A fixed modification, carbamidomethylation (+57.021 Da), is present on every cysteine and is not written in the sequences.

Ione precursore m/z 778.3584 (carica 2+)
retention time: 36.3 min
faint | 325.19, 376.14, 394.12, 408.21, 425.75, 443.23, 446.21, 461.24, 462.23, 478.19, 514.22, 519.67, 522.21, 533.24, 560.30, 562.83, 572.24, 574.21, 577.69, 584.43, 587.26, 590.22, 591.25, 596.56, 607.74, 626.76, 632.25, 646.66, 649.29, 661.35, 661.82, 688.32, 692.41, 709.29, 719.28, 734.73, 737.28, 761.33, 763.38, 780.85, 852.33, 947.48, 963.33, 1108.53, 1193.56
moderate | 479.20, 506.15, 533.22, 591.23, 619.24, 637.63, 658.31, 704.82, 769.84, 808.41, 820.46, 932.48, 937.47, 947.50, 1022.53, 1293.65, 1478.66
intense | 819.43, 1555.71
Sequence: DM[+15.9949]QDIEFTVEQGK 0.90
Mods: oxidation on M2 | Formula: C65H102N16O26S | Theoretical neutral mass: 1554.6872 Da | Share of listed intensity explained: 23% | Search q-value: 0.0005 | Order taken from the database: D1-M2, Q3-D4, E10-K13
Ions assigned:
443.23 y4-H2O
461.24 y4
506.15 b4
560.30 y5
591.25 a5
619.24 b5
661.35 y6
769.84 parent-NH3^2
808.41 y7
937.47 y8
1293.65 y11

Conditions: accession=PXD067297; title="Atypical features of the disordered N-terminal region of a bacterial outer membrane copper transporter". The origin of the sample is Caulobacter vibrioides NA1000. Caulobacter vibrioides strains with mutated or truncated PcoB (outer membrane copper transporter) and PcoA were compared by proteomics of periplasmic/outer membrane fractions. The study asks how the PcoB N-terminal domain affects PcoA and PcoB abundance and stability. The sample: strain: NA1000; medium: PYE. enzyme=trypsin. Instrument for these spectra: timsTOF Pro.